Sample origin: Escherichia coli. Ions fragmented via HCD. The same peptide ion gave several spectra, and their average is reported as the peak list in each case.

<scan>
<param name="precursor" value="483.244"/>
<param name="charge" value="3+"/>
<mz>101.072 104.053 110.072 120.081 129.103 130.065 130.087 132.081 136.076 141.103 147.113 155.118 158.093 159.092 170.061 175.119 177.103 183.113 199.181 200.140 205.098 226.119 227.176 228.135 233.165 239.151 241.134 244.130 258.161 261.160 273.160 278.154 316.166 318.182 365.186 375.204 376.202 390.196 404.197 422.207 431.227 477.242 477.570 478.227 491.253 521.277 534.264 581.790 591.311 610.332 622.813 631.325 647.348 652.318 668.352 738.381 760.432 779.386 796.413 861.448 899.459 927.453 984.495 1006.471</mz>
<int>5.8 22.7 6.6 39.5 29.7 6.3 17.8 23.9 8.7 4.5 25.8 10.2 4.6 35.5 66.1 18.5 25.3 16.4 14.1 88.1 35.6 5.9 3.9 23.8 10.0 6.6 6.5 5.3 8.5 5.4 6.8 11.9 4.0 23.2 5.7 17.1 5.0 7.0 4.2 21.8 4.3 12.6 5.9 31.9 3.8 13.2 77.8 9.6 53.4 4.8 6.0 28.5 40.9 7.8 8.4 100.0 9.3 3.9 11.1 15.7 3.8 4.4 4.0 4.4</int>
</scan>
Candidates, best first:
* WVRPEQMVGSMK (almost certain, 99%)
PTMs: none
Elemental formula: C63H102N18O17S2
Backbone bonds with an ion: 10 of 11
Residues whose order the peaks leave open: P4-E5
Ion assignments: y1 (147.113), y2 (278.154), y3 (365.186), y4 (422.207), y5 (521.277), y6 (652.318), y9 (1006.471), y10(2+) (581.790), y11(2+) (631.325), b5 (668.352), b6 (796.413), b7 (927.453), y1-H2O (129.103), y1-NH3 (130.087), y4-H2O (404.197), y11-NH3(2+) (622.813), b6-NH3 (779.386), b6-NH3(2+) (390.196), a2 (258.161), a7 (899.459), prec-H2O(3+) (477.242), prec-NH3(3+) (477.570), internal-VGS-H2O (226.119), internal-VGS (244.130), immonium Q (101.072), immonium M (104.053), immonium W (159.092)